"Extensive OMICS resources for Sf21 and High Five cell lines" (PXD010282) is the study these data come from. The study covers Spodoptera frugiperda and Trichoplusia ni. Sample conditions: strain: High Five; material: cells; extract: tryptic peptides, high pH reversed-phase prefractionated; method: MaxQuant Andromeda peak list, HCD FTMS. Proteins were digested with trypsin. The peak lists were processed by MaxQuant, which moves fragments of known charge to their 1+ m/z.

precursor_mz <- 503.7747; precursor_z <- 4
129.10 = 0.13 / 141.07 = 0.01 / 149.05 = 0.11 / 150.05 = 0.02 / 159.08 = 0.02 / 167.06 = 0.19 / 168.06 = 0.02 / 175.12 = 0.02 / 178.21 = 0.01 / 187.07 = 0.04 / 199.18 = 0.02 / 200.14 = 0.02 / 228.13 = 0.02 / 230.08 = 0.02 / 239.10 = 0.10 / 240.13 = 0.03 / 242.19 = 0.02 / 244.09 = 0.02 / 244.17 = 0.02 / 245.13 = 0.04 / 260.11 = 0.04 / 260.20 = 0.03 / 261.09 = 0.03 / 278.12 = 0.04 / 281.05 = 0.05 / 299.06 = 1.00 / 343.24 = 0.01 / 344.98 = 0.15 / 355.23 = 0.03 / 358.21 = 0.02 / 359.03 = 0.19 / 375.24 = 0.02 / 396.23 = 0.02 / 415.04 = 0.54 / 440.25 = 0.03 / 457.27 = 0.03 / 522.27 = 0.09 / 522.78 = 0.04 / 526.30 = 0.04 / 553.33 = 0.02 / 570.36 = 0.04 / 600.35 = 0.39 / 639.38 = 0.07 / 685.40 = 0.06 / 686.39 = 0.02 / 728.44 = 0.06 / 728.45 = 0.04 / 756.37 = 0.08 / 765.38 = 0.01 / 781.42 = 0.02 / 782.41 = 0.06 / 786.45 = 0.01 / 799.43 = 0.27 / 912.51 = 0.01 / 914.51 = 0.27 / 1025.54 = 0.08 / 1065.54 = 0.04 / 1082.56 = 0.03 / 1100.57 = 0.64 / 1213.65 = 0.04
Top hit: KLTNLDNLGEGEKPQLSR
Estimated probability: 0.99
Formula: C85H146N26O30; Mass error: -0.1 ppm; Backbone bonds with an ion: 12 of 17; From protein: 28 kDa heat- and acid-stable phosphoprotein (LOC113491958, A0A7E5V9P2); Protein positions: 93-110; Protein's organism: Trichoplusia ni; Neutral mass: 2011.070 Da
Explained peaks: y1 175.12 | y3 375.24 | y5 600.35 | y6 728.44 | y8 914.51 | y9²⁺ 522.27 | y10 1100.57 | y11 1213.65 | b2 242.19 | b3 343.24 | b4 457.27 | b5 570.36 | b7 799.43 | b8 912.51 | y2-NH3 245.13 | y3-NH3 358.21 | y9-H2O 1025.54 | y10-H2O 1082.56 | b4-NH3 440.25 | b5-NH3 553.33 | b7-H2O 781.42 | b7-NH3 782.41 | internal-GE-CO 159.08 | internal-GE 187.07 | internal-NL-CO 200.14 | internal-NL 228.13 | internal-DN 230.08 | internal-GEG 244.09